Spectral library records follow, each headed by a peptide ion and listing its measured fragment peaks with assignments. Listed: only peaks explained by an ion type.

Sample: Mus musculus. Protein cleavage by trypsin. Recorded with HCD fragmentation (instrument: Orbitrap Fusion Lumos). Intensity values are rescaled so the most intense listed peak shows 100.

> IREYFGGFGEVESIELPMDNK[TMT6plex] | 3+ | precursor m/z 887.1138
376.276 = 100 <y1>; 230.170 = 50 <intact tag>; 833.439 = 45 <y5>; 1156.542 = 39 <b10>; 120.081 = 21 <imm. F>
490.319 = 19 <y2>; 136.076 = 16 <imm. Y>; 605.346 = 14 <y3>; 1453.673 = 11 <b13-H2O>; 286.140 = 9 <int. GEV>
946.522 = 9 <y6>; 1027.500 = 8 <b9>; 1356.654 = 8 <a12>; 1713.812 = 8 <b15>; 736.386 = 7 <y4>
1384.651 = 7 <b12>; 473.290 = 7 <y2-NH3>; 1471.683 = 7 <b13>
P(correct): 99%

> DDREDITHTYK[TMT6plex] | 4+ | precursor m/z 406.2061
640.387 = 100 <y3>; 539.339 = 77 <y2>; 376.276 = 75 <y1>; 239.114 = 61 <int. TH>; 230.170 = 32 <intact tag>
516.205 = 30 <b4>; 380.221 = 22 <y4-H2O(2+)>; 631.232 = 21 <b5>; 401.178 = 20 <int. DRE>; 136.076 = 16 <imm. Y>
622.376 = 14 <y3-H2O>; 387.162 = 12 <b3>; 221.103 = 10 <int. TH-H2O>; 211.119 = 9 <int. TH-CO>; 430.745 = 8 <y5-H2O(2+)>
613.222 = 7 <b5-H2O>; 272.136 = 7 <int. DR>; 383.167 = 7 <int. DRE-H2O>; 498.194 = 6 <b4-H2O>; 488.210 = 6 <a4>
340.162 = 6 <int. THT>; 389.226 = 5 <y4(2+)>; 777.445 = 5 <y4>; 759.434 = 5 <y4-H2O>; 439.751 = 4 <y5(2+)>
203.066 = 4 <a2>; 369.151 = 4 <b3-H2O>
P(correct): 95%